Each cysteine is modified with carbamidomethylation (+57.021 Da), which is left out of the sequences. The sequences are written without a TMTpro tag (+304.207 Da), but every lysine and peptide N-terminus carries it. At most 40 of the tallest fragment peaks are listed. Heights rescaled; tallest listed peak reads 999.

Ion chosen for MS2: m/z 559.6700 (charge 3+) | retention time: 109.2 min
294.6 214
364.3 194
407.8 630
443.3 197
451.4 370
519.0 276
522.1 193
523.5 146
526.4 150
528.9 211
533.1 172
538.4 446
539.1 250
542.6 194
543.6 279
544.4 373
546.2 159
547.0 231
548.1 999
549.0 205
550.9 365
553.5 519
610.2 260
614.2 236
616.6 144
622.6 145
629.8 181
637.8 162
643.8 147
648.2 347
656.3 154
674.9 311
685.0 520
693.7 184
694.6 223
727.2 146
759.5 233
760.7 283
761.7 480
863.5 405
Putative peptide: ILGGFAPEHK
Posterior probability: 90%
Also possible: -
Modifications: only the fixed ones | Elemental formula: C66[13C]14H127N15[15N]4O19 | Calculated monoisotopic mass: 1675.9907 Da | Mass error: -1.5 ppm | Matched intensity: 16% | Protein's organism: Homo sapiens | Precursor neutral mass: 1675.988 Da
Annotation: 451.4 = y1+, 407.8 = y4++, 443.3 = y5++, 863.5 = b6+, 614.2 = b9++

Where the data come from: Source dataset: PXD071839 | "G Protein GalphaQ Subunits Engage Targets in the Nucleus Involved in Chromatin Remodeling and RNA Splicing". The biological source of the sample is Homo sapiens. The sample: strain: HEK293A; material: cells; extract: streptavidin pulldown of biotinylated proteins; multiplexed conditions: Galphaq(Q209L)-TurboID, Galphaq(wild type)-TurboID, TurboID-CaaX control. Proteolysis: trypsin. Instrument used: Orbitrap Fusion. Fragmentation used: CID. MS2 resolution: low (0.5 m/z tolerance).